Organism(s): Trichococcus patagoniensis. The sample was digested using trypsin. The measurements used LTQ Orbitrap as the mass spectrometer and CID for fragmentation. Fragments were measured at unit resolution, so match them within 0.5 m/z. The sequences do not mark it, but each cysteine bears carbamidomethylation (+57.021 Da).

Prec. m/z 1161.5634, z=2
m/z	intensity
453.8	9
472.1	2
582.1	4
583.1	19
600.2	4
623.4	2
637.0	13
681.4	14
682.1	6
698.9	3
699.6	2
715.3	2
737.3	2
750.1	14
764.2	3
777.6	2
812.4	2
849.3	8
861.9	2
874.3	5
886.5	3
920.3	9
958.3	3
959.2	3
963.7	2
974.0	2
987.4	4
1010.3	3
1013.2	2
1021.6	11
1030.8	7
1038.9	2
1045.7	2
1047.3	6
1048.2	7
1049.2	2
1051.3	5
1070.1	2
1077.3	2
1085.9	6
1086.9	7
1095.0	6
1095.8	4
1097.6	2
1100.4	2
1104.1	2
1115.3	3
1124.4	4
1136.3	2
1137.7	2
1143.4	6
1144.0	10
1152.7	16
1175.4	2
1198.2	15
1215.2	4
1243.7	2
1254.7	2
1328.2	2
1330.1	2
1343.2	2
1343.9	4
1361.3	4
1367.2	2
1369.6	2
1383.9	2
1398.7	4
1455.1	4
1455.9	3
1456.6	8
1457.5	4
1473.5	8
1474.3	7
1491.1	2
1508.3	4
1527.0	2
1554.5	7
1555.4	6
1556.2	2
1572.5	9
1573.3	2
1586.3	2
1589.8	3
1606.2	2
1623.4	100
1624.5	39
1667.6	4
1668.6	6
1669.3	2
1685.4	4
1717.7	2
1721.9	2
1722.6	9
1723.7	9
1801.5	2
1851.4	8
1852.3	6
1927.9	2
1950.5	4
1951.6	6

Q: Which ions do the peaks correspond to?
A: y5 637.0, y6 750.1, y7 849.3, y8 920.3, y9 1051.3, y10 1198.2, y12^2+ 699.6, y14 1623.4, y15 1722.6, y16 1851.4, b11 1124.4, b14 1473.5, b15 1572.5, y13-H2O 1508.3, b5-NH3 453.8, b6-H2O 582.1, b6-NH3 583.1, b7-H2O 681.4, b7-NH3 682.1, b14-NH3 1456.6, b15-H2O 1554.5, b16-H2O 1667.6, b16-NH3 1668.6, b14-NH3 13C 1457.5, b14 13C 1474.3, y14 13C 1624.5, y15 13C 1723.7, y16 13C 1852.3

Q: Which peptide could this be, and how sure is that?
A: QVGSVEVPQEAFMAVLKMDED [confident]

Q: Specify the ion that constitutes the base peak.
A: m/z 1623.4 is y14: the last 14 residues (PQEAFMAVLKMDED), charge 1+.

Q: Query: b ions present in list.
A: b11, b14 and b15.

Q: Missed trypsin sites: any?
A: 1 in total, after K17.